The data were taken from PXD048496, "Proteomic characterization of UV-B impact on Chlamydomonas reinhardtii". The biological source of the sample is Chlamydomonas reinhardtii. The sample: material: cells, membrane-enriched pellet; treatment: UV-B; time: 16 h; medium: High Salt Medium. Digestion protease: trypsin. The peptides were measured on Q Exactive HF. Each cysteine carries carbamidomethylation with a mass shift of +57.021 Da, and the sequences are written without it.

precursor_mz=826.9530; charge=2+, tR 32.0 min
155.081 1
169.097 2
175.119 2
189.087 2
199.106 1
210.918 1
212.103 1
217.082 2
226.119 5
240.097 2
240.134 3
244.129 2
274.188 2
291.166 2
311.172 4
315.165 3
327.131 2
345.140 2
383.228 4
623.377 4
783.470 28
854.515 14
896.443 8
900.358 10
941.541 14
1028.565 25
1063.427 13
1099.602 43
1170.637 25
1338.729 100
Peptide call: ATAAPAAASSAPGLIEVR
Estimated confidence: 99%
Alternatives: none found
Modifications: none
Error: +1.3 ppm
Explained intensity: 84%
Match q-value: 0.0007
Precursor neutral mass: 1651.891 Da
Cleavage: one end was not made by the enzyme
Ions assigned: [(155.081, "b2-H2O"), (169.097, "AP internal"), (175.119, "y1"), (226.119, "b3-H2O"), (240.134, "AAP internal"), (244.129, "b3"), (274.188, "y2"), (311.172, "AAPA internal"), (315.165, "b4"), (783.470, "y7"), (854.515, "y8"), (941.541, "y9"), (1028.565, "y10"), (1099.602, "y11"), (1170.637, "y12"), (1338.729, "y14")]